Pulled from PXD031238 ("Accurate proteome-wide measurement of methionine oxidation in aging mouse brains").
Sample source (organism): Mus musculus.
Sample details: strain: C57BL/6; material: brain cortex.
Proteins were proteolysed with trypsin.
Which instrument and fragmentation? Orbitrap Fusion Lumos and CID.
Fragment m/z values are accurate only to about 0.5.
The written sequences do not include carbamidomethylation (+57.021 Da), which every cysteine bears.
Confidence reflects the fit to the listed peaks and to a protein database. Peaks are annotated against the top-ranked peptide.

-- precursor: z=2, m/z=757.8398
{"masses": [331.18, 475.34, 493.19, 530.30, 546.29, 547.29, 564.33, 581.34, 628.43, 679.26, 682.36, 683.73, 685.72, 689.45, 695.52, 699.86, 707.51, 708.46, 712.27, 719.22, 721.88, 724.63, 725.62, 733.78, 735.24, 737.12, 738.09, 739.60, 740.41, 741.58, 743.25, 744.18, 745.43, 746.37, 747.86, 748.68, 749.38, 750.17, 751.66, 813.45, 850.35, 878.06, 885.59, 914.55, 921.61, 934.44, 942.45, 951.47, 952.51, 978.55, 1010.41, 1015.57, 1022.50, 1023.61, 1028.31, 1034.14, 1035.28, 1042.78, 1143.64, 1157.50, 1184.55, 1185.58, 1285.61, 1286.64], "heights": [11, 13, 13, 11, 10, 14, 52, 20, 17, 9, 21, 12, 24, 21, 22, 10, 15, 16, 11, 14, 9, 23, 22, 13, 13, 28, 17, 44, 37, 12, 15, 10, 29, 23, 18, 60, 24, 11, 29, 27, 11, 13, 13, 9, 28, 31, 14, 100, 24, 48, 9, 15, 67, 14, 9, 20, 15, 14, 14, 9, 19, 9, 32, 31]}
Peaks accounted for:
331.18  y3 +TPN
581.34  y5 +SY
682.36  y6 +T
951.47  y9 +PTA
1022.50  y10 +A
1185.58  y11 +Y
1286.64  y12 +T
493.19  b4
564.33  b5 +A
934.44  b9
1184.55  b11 +SY
1285.61  b12 +T
546.29  b5-18
547.29  b5-17
745.43  b7-17
748.68  p-18(2+)
952.51  y9 isotope
1023.61  y10 isotope
Candidate: NNTYAPTATSYTPN (confidence 99%)
Chemical formula: C65H95N17O25
Error: -2.3 ppm
Cleavages seen: 8 of 13
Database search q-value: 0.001
Protein match: Gamma-aminobutyric acid receptor subunit alpha-1 (Gabra1, P62812)
Location: 364-377
Protein's organism: Mus musculus
Precursor neutral mass: 1513.665 Da
Residues the ladder does not order: P6-A8, S10-Y11, P13-N14